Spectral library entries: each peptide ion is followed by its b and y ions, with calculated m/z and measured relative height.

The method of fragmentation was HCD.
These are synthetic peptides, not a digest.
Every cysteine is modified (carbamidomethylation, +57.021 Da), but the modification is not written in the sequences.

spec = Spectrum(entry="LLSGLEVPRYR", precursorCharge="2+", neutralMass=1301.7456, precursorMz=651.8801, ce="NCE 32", x=np.array([538.796, 595.338, 175.119, 1076.585, 227.175, 591.336, 345.706, 690.405, 819.447, 495.280, 371.229, 989.553, 338.182, 613.356, 1128.641, 314.207, 466.769, 484.313, 965.578, 932.531, 410.227, 712.424, 1189.669, 494.283]), RelativeIntensity=np.array([100, 73, 57, 57, 55, 52, 49, 38, 26, 23, 19, 16, 14, 14, 12, 9, 9, 8, 8, 7, 6, 4, 4, 3]), ion=["y9^2+", "y10^2+", "y1", "y9", "b2", "y4", "y5^2+", "y5", "y6", "y8^2+", "b4", "y8", "y2", "b6", "b10", "b3", "y7^2+", "b5", "b9", "y7", "y6^2+", "b7", "y10", "y3"])

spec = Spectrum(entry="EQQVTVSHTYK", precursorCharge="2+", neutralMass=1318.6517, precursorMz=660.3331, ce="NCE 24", x=np.array([835.431, 635.315, 1062.558, 934.499, 258.108, 734.383, 386.167, 531.783, 485.235, 411.224, 548.283, 595.812, 310.176, 147.113, 586.283, 1173.553, 685.352, 1010.490, 909.442, 467.753, 772.384]), RelativeIntensity=np.array([100, 49, 45, 44, 36, 28, 26, 23, 17, 12, 11, 10, 9, 8, 6, 5, 4, 4, 3, 2, 1]), ion=["y7", "y5", "y9", "y8", "b2", "y6", "b3", "y9^2+", "b4", "y3", "y4", "y10^2+", "y2", "y1", "b5", "b10", "b6", "b9", "b8", "y8^2+", "b7"])

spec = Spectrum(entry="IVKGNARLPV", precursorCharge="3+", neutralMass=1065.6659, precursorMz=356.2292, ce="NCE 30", x=np.array([726.426, 427.764, 370.232, 215.139, 477.298, 426.774, 213.160, 484.324, 118.086, 555.361, 669.404, 854.521, 739.457]), RelativeIntensity=np.array([100, 52, 29, 23, 21, 14, 10, 10, 9, 8, 8, 6, 5]), ion=["y7", "y8^2+", "b7^2+", "y2", "y9^2+", "b8^2+", "b2", "y4", "y1", "y5", "y6", "y8", "b7"])

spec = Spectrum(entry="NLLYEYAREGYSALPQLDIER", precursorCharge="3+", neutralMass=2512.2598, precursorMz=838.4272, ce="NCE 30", x=np.array([870.468, 1087.032, 1143.574, 228.134, 341.218, 435.738, 1005.500, 417.246, 940.979, 645.357, 983.552, 175.119, 1209.590, 773.415, 1141.621, 1530.722, 532.273, 859.447, 492.280, 1054.589, 1643.806, 823.928, 1023.526, 504.282, 605.299, 633.324, 686.830, 730.346, 1152.568, 1372.653]), RelativeIntensity=np.array([100, 60, 40, 29, 29, 28, 22, 15, 15, 8, 8, 7, 7, 6, 6, 6, 5, 5, 4, 4, 4, 3, 3, 2, 1, 1, 1, 1, 1, 1]), ion=["y7", "y18^2+", "y19^2+", "b2", "b3", "y7^2+", "y17^2+", "y3", "y16^2+", "y5", "y8", "y1", "b10", "y6", "y10", "b13", "y4", "y15^2+", "y8^2+", "y9", "b14", "y14^2+", "b8", "b4", "b10^2+", "b5", "b11^2+", "b12^2+", "b9", "b11"])

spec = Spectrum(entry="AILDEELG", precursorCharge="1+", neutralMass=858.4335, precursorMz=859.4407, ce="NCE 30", x=np.array([185.128, 671.325, 413.239, 298.213, 542.282, 189.123, 318.166, 784.409]), RelativeIntensity=np.array([100, 69, 45, 39, 38, 15, 6, 6]), ion=["b2", "b6", "b4", "b3", "b5", "y2", "y3", "b7"])

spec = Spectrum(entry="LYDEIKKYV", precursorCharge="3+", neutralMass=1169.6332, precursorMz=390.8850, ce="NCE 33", x=np.array([409.245, 537.340, 447.750, 281.150, 118.086, 529.282, 650.424, 894.493, 779.466, 325.715, 521.224, 277.155, 390.237, 392.182]), RelativeIntensity=np.array([100, 93, 62, 53, 44, 37, 32, 27, 19, 17, 17, 11, 10, 8]), ion=["y3", "y4", "y7^2+", "y2", "y1", "y8^2+", "y5", "y7", "y6", "y5^2+", "b4", "b2", "y6^2+", "b3"])

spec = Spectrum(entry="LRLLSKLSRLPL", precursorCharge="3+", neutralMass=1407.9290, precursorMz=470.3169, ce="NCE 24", x=np.array([585.372, 698.456, 412.789, 583.393, 349.732, 711.488, 229.155, 590.898, 496.361, 356.247, 413.779, 534.356, 456.305, 498.340, 457.295, 648.430, 270.192, 342.239, 570.379, 383.277, 826.551, 132.102, 292.200, 639.424, 913.583]), RelativeIntensity=np.array([100, 67, 57, 55, 42, 39, 36, 32, 29, 22, 15, 13, 9, 8, 7, 7, 5, 4, 4, 3, 3, 2, 2, 1, 1]), ion=["y5", "y6", "b7^2+", "b5", "y6^2+", "b6", "y2", "b10^2+", "b4", "b6^2+", "y7^2+", "b9^2+", "b8^2+", "y4", "y8^2+", "y11^2+", "b2", "y3", "y10^2+", "b3", "y7", "y1", "b5^2+", "b11^2+", "y8"])